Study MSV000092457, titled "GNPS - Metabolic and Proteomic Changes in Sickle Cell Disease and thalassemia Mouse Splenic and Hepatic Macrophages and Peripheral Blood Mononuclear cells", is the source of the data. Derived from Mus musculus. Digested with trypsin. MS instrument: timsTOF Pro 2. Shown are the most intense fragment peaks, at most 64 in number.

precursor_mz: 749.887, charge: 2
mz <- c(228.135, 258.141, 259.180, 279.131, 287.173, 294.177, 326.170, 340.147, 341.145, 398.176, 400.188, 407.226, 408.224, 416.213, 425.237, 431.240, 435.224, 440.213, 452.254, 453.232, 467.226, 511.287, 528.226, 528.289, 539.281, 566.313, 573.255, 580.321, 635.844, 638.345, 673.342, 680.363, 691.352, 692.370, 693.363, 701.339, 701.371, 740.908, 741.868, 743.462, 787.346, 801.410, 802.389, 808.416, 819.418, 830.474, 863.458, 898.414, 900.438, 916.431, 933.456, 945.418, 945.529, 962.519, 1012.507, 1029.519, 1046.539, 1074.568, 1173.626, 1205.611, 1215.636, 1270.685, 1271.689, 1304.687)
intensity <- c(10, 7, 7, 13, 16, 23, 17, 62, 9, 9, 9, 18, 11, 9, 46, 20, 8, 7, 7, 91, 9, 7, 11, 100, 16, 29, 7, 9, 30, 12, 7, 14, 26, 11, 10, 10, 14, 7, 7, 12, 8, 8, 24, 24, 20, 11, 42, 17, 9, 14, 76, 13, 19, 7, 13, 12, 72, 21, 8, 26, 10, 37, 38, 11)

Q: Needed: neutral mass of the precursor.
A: 1497.759 Da. Working: subtract the proton mass 1.00728 from the m/z, then multiply by 2.

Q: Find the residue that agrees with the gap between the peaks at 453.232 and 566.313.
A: The gap equals 113.081 and corresponds to leucine or isoleucine (L/I), which has a residue mass of 113.084.

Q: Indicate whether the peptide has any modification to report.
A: Yes, record cyclisation to pyroglutamate on the N-terminus.

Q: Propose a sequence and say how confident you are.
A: [-17.0265]-QVEILNQYPHFK
Estimated confidence: confident

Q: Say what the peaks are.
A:
- y4, 528.289
- b4, 453.232
- y7, 933.456
- y8, 1046.539
- b3, 340.147
- a4, 425.237
- y10-H2O++, 635.844
- b5, 566.313
- y5, 691.352
- b10, 1205.611
- y6-NH3, 802.389
- b7, 808.416
- y2, 294.177
- y3, 431.240
- y6, 819.418
- y7-NH3, 916.431
- b6, 680.363
- y8-NH3, 1029.519
- y7++, 467.226
- y9++, 580.321
- b4-H2O, 435.224
Likely also present: QVPVESDLQEIIK (2+), giving b2 228.135, y6 743.462, y9 1074.568, y10 1173.626, y11 1270.685